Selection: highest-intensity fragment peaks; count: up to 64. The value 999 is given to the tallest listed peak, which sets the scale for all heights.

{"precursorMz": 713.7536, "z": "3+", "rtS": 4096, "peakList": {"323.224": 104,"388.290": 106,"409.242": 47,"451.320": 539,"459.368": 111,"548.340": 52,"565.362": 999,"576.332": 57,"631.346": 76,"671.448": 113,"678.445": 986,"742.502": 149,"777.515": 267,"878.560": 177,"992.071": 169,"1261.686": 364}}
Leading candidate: (tmtpro)-GRLVEC(cam)LETVLNK(tmtpro)
Conf.: strong, 90%
Precursor error: +0.5 ppm
Bonds covered: 5 of 12
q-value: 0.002
From protein: AP-2 complex subunit alpha-1 (AP2A1, O95782)
Location: 278-290
Neutral mass: 2138.239 Da
Order taken from the database: G1-E8
Matched peaks:
  451.320 y1
  548.340 y2-NH3
  565.362 y2
  631.346 b8 2+
  678.445 y3
  777.515 y4
  878.560 y5
  1261.686 b8

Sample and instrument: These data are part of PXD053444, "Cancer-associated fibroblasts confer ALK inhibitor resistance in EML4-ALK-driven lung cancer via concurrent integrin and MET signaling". Sample origin: Homo sapiens. Sample conditions: run type: fraction series; extract: whole proteome (no phospho-enrichment); tmt channels: vehicle (DMSO) or ALK inhibitor (AL1), monoculture or coculture with fibroblasts, 4 replicates each; fraction: 24. Digested with trypsin. Spectrometer: Q Exactive.